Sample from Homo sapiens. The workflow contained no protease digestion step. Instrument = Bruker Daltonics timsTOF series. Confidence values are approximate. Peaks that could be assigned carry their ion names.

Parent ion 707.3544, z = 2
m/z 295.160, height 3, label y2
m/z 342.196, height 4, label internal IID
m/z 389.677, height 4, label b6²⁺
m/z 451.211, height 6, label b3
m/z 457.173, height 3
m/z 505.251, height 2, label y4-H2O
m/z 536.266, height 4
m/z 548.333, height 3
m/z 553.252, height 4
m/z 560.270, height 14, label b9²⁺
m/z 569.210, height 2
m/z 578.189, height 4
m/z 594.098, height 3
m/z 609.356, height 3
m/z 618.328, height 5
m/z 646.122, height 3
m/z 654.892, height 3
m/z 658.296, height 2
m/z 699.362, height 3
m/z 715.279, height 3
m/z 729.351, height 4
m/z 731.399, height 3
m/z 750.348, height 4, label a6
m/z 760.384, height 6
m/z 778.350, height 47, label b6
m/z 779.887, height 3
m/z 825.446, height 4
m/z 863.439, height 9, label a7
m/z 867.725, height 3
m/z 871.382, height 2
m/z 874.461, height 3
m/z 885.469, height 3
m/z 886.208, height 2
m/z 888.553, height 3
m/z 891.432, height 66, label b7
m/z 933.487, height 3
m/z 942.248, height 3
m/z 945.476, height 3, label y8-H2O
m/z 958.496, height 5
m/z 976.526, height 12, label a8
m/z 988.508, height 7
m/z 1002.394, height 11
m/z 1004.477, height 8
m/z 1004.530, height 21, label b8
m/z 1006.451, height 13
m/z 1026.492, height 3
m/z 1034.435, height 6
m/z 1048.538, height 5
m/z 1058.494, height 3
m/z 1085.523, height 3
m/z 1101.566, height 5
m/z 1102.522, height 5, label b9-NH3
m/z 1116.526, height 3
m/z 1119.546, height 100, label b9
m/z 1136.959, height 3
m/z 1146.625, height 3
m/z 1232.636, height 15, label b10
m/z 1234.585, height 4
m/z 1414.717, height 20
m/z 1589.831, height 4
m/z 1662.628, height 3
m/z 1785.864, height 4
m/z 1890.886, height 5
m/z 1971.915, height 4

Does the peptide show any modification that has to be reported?
No reportable modification.

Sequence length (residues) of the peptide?
11 amino acid residues.

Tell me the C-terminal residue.
Tyrosine [Y].

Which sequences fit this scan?
MYRTPEIIDLY - secure, 99%